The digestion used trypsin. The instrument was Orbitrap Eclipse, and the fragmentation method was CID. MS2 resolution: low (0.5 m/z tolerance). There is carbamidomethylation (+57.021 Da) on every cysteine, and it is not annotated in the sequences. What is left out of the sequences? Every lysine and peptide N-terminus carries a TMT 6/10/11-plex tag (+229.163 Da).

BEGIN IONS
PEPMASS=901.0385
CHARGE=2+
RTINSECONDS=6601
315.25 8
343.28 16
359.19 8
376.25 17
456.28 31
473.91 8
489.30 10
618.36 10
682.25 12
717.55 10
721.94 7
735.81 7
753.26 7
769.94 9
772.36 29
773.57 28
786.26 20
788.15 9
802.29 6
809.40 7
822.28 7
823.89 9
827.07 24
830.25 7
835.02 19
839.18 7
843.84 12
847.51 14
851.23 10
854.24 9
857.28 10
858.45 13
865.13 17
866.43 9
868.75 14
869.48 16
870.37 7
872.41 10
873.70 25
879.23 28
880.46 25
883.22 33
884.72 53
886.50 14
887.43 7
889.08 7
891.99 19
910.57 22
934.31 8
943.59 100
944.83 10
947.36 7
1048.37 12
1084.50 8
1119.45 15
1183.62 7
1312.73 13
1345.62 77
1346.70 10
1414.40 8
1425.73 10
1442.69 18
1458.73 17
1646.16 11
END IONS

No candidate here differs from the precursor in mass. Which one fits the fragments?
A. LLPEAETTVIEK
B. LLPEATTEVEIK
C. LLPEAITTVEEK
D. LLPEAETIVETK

Choice B (LLPEATTEVEIK).

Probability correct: 99%
Labelled peaks:
315.25 a1
343.28 b1
359.19 y1-17
376.25 y1
456.28 b2
489.30 y2
618.36 y3
682.25 b4
717.55 y4
753.26 b5
891.99 precursor-18^2+
947.36 y6
1084.50 b8
1119.45 y8
1183.62 b9
1312.73 b10
1345.62 y10
1346.70 y10 13C
1425.73 b11
1458.73 y11